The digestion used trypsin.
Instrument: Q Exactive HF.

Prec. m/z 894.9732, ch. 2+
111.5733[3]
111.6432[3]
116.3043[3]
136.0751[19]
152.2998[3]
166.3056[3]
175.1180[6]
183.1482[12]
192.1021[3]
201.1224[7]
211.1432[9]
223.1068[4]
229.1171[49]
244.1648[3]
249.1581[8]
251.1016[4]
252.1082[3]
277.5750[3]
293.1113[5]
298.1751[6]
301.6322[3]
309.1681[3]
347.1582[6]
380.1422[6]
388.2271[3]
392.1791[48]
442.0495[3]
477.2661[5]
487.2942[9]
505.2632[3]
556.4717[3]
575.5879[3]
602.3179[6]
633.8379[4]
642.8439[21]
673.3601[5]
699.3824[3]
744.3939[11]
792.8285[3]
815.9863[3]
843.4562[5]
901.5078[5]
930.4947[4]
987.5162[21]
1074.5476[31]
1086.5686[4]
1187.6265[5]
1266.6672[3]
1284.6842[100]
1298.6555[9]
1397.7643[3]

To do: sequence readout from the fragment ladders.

The precursor has m/z 894.9732 and charge 2+, which gives a neutral mass of 1787.932 Da.

y series read C-terminus first; origin at water plus a proton (19.018):
y1 175.1180: +156.1002 = R
y3 388.2271: +213.1091 = possibly G + R, or N + V (order not shown)
y4 487.2942: +99.0671 = V
y(n) 673.3601: +186.0659 = possibly W, or A + D, or E + G (order not shown)
y(n) 744.3939: +71.0338 = A
y(n) 843.4562: +99.0623 = V
y(n) 930.4947: +87.0385 = S
y(n) 987.5162: +57.0215 = G
y(n) 1074.5476: +87.0314 = S
y(n) 1284.6842: +210.1366 = possibly L/I + P (order not shown)
y(n) 1397.7643: +113.0801 = L/I
MH+ exceeds the last y ion by 391.17, corresponding to a stretch of undetermined residues

b series (read from the N-terminus; start 1.007, a proton):
b2 229.1171: +228.1098 = possibly D + L/I, or E + V, or M + P (order not shown)
b3 392.1791: +163.0620 = Y
b4 505.2632: +113.0841 = L/I
b5 602.3179: +97.0547 = P
b(n) 1187.6265: +585.3086 = a stretch of undetermined residues

The complement of y 1074.5476 lies 113.08 from b 602.3179: L/I
The complement of y 673.3601 lies 71.04 from b 1187.6265: A
The complement of y 487.2942 lies 115.03 from b 1187.6265: D

The steps fix [gap 228.1098]YLPLSGSVAADV[gap 213.1091]R, where a mass stands for residues that they leave open. Any L could be I.

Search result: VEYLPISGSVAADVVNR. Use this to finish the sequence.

VE weighs 228.111, for the gap of 228.1098.
VN weighs 213.111, for the gap of 213.1091.
Calculated mass 1787.942 Da; observed 1787.932 Da.

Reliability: probable, 90%
Fragment matches:
m/z 175.1180: y1
m/z 388.2271: y3
m/z 487.2942: y4
m/z 673.3601: y6
m/z 744.3939: y7
m/z 843.4562: y8
m/z 930.4947: y9
m/z 987.5162: y10
m/z 1074.5476: y11
m/z 1284.6842: y13
m/z 642.8439: y13^2+
m/z 1397.7643: y14
m/z 699.3824: y14^2+
m/z 229.1171: b2
m/z 392.1791: b3
m/z 505.2632: b4
m/z 602.3179: b5
m/z 1187.6265: b12
m/z 1266.6672: y13-H2O
m/z 633.8379: y13-H2O^2+
m/z 201.1224: a2
m/z 477.2661: a4
m/z 183.1482: int(LP-CO)
m/z 211.1432: int(LP)
m/z 293.1113: int(EY)
m/z 298.1751: int(PIS)
m/z 136.0751: Imm-Y